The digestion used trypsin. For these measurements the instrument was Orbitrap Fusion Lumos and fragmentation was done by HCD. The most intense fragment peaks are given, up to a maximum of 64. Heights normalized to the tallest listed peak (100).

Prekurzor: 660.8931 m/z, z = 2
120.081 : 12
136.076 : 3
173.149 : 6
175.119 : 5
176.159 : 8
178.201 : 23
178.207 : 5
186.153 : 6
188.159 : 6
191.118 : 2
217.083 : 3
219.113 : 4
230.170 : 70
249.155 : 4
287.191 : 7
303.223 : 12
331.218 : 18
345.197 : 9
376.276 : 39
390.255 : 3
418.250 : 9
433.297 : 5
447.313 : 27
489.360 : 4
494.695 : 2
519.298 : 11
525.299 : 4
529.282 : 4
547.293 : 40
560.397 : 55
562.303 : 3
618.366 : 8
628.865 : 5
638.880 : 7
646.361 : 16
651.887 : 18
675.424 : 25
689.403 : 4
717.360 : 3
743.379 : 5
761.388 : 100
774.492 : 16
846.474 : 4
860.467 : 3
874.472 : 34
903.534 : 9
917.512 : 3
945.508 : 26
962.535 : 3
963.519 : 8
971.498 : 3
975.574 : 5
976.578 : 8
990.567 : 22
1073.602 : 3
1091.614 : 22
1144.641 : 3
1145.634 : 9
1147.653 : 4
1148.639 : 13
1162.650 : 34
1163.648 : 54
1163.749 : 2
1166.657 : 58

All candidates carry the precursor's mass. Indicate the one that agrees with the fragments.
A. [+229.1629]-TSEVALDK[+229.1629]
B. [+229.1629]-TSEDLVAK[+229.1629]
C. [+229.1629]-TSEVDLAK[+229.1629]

The answer is C.

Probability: 0.99
Peak labels: {"217.083": "int. SE", "230.170": "whole tag", "303.223": "a1", "331.218": "b1", "376.276": "y1", "390.255": "a2", "418.250": "b2", "447.313": "y2", "519.298": "a3", "529.282": "b3-H2O", "547.293": "b3", "560.397": "y3", "618.366": "a4", "646.361": "b4", "651.887": "precursor-H2O²⁺", "675.424": "y4", "743.379": "b5-H2O", "761.388": "b5", "774.492": "y5", "846.474": "a6", "874.472": "b6", "903.534": "y6", "917.512": "a7", "945.508": "b7", "990.567": "y7"}